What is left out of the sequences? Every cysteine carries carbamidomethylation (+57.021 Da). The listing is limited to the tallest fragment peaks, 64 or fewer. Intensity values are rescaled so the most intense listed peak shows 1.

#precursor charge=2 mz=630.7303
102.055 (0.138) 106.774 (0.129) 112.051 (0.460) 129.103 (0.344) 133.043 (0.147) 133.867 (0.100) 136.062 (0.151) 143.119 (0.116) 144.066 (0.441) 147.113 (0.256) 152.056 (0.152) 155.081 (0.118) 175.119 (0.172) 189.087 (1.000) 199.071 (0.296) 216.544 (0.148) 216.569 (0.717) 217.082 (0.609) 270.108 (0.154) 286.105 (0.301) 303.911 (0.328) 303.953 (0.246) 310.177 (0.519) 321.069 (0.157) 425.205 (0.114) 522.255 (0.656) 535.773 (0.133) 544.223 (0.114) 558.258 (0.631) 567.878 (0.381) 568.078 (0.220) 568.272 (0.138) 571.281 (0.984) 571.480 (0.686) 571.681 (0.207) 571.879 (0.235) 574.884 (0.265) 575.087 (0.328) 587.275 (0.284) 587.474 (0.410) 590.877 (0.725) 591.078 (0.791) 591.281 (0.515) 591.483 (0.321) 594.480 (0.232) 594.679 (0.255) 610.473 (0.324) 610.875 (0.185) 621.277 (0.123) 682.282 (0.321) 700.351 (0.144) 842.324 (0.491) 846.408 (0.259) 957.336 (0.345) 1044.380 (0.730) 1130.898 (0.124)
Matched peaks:
147.113,y1 +K
310.177,y2 +Y
425.205,y3 +D
522.255,y4 +P
682.282,y5 +C
842.324,y6 +C
957.336,y7 +D
1044.380,y8 +S
217.082,b2 +DT
129.103,y1-H2O
199.071,b2-H2O
286.105,b3-H2O
189.087,a2
133.043,imm C(cam)
Suggested sequence: DTSDCCPDYK, probability 99%
PTMs: only the fixed ones; Formula: C49H73N13O22S2; Calculated monoisotopic mass: 1259.4435 Da; Matched intensity: 32%; Backbone bonds with an ion: 8 of 9; Protein's organism: Mus musculus; Measured neutral mass: 1259.446 Da

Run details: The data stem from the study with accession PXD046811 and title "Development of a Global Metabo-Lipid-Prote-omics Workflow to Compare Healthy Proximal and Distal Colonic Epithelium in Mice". Organism of origin: Mus musculus. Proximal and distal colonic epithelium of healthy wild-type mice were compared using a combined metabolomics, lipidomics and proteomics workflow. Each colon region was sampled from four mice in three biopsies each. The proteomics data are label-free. Conditions of this sample: genotype: wild type; health: healthy. Enzyme used for proteolysis: trypsin. Mass spectrometer: Q Exactive HF-X. Fragmentation method: HCD.